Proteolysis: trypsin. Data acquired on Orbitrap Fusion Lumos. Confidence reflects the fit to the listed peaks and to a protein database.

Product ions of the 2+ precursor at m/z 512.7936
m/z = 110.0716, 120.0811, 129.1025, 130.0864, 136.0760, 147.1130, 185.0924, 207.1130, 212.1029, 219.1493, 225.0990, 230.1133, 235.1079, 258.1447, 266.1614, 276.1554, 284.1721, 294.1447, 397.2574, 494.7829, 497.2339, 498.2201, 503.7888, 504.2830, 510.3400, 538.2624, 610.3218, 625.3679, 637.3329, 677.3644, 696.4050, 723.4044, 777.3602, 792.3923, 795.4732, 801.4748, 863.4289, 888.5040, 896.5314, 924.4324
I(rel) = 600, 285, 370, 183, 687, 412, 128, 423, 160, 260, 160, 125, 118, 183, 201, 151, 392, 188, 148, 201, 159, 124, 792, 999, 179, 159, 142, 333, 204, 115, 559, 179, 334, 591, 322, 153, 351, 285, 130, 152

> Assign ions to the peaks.
y1 +K	147.1130
y2 +H	284.1721
y3 +I	397.2574
y4 +I	510.3400
y5 +D	625.3679
y6 +A	696.4050
y7 +V	795.4732
b2 +QT	230.1133
y1-H2O	129.1025
y1-NH3	130.0864
y2-H2O	266.1614
b2-H2O	212.1029
b5-H2O	497.2339
b5-NH3	498.2201
b6-H2O	610.3218
b7-H2O	723.4044
p-H2O^2	503.7888
p-NH3^2	504.2830
imm. H	110.0716

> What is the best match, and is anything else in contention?
QTVADIIHK
How sure: secure, 99%
Probably mixed in: HSVVDVIEK/2 at m/z 513.29, with b2 225.0990, y2 276.1554, b5 538.2624, b6 637.3329, y7 801.4748, y8 888.5040